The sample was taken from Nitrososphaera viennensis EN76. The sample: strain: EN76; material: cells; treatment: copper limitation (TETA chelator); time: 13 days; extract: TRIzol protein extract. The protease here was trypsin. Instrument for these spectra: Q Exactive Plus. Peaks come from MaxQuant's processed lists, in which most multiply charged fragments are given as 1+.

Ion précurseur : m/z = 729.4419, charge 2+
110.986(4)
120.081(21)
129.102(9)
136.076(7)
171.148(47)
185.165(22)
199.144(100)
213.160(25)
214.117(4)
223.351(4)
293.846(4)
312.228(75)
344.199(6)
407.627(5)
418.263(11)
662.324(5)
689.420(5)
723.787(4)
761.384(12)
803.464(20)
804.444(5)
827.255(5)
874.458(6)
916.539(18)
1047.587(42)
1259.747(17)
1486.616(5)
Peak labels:
| m/z | ion |
|---|---|
| 418.263 | y4 |
| 689.420 | y7 +ATV |
| 803.464 | y8 +N |
| 916.539 | y9 +L |
| 1047.587 | y10 +M |
| 1259.747 | y12 +LV |
| 199.144 | b2 +VV |
| 312.228 | b3 +L |
| 129.102 | y1-H2O |
| 171.148 | a2 |
| 185.165 | internal VL-CO |
| 213.160 | internal VL |
| 344.199 | internal LVM |
Peptide call: VVLVMLNATVSALK
Probability: 0.99
Modified residues: none | Formula: C66H120N16O18S | Theoretical neutral mass: 1456.8687 Da | Explained intensity: 82% | Backbone bonds with an ion: 7 of 13 | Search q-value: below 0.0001 | Protein: Putative UDP-N-acetylglucosamine 2-epimerase (wecB, A0A060HHY9) | Species: Nitrososphaera viennensis | Neutral mass: 1456.869 Da